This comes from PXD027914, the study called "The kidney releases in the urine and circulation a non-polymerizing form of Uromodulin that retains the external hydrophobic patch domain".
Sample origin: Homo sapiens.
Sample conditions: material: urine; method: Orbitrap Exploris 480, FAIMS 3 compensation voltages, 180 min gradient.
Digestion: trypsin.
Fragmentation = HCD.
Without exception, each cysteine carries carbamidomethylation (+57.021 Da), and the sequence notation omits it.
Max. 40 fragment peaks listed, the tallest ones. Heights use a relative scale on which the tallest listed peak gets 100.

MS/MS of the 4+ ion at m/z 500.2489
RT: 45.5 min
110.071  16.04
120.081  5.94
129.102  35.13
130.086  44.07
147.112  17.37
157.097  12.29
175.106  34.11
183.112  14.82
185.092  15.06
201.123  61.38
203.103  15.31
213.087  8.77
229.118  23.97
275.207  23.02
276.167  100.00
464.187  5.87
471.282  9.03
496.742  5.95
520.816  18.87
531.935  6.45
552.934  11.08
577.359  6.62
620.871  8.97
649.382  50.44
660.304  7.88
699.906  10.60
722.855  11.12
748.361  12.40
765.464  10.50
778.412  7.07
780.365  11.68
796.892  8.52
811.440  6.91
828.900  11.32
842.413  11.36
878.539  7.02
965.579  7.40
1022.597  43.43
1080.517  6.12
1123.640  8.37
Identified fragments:
* 201.123 = a2+
* 130.086 = y1-NH3+
* 129.102 = y1-H2O+
* 229.118 = b2+
* 275.207 = y2+
* 147.112 = y1+
* 110.071 = imm H
* 780.365 = y14++
* 842.413 = y7+
* 828.900 = y15++
* 722.855 = y13++
* 552.934 = y15+++
* 796.892 = y15-CH4SO++
* 778.412 = y7-CH4SO+
* 1080.517 = y9+
* 120.081 = imm F
* 464.187 = internal PDGGH
Top candidate: LDLPDGGHLTHGFM[Oxidation]TDKK [0.90]
Formula: C87H136N24O28S
Precursor error: -0.6 ppm
Explained intensity: 42%
Backbone bonds with an ion: 8 of 17
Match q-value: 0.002
Protein: Serine hydroxymethyltransferase, cytosolic (SHMT1, P34896)
Protein positions: 141-158
Protein's organism: Homo sapiens
Peptide ends: one end was not made by the enzyme